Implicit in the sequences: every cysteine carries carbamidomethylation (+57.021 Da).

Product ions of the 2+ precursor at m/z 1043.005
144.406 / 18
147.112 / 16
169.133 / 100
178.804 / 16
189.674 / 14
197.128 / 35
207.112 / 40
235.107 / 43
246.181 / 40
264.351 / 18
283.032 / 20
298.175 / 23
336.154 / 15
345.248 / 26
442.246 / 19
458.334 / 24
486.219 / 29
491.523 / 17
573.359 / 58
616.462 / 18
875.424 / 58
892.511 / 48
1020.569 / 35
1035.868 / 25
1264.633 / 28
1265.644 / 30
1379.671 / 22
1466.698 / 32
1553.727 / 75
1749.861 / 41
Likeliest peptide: AYTPVSSDEDQGYVDLVVK (confidence 99%)
Modifications: none
Molecular formula: C92H141N21O34
Bond coverage: 13 of 18
Source protein: NADH-cytochrome b5 reductase (LOC115585987, A0A671VNW4)
Position in protein: 103-121
Taxon: Sparus aurata
Residues whose order the peaks leave open: A1-Y2, P4-V5, E9-D10, G12-V14
Labelled peaks: 147.11 y1, 169.13 internal-PV-CO, 197.13 internal-PV, 207.11 a2, 235.11 b2, 246.18 y2, 298.18 internal-TPV, 336.15 b3, 345.25 y3, 458.33 y4, 486.22 internal-PVSSD, 573.36 y5, 875.42 y16^2, 892.51 y8, 1020.57 y9, 1264.63 y11, 1265.64 y11 iso1, 1379.67 y12, 1466.70 y13, 1553.73 y14, 1749.86 y16

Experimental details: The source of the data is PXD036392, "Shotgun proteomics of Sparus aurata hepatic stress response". The specimen is from Sparus aurata. The protease used was trypsin. Acquisition instrument: Q Exactive.